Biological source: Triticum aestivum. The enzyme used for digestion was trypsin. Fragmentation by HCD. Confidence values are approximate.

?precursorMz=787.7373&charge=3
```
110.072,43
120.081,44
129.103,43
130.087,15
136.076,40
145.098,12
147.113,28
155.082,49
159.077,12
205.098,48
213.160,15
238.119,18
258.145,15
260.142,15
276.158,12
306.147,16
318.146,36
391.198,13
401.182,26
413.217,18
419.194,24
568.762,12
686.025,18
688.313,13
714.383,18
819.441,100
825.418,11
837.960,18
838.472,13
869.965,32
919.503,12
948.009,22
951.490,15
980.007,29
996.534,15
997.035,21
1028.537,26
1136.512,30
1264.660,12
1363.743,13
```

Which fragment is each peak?
110.072 immonium H; 120.081 immonium F; 129.103 y1-H2O; 130.087 y1-NH3; 136.076 immonium Y; 147.113 y1; 155.082 int. PG; 159.077 int. GT; 205.098 b2; 213.160 int. IV; 258.145 y2-H2O; 276.158 y2; 306.147 b3; 318.146 int. PGY; 413.217 y3; 419.194 int. TPGY; 686.025 y18(3+); 714.383 y12(2+); 819.441 y14(2+); 825.418 y7; 869.965 y15(2+); 919.503 y16-CH4SO(2+); 948.009 y17-CH4SO(2+); 951.490 y16(2+); 980.007 y17(2+); 996.534 y18-CH4SO(2+); 997.035 y18-CH4SO(2+) 13C; 1028.537 y18(2+); 1363.743 y12-CH4SO

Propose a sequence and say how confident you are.
FGTPGYTPIVM[+15.9949]ISRPVSEHEK
How sure: 0.99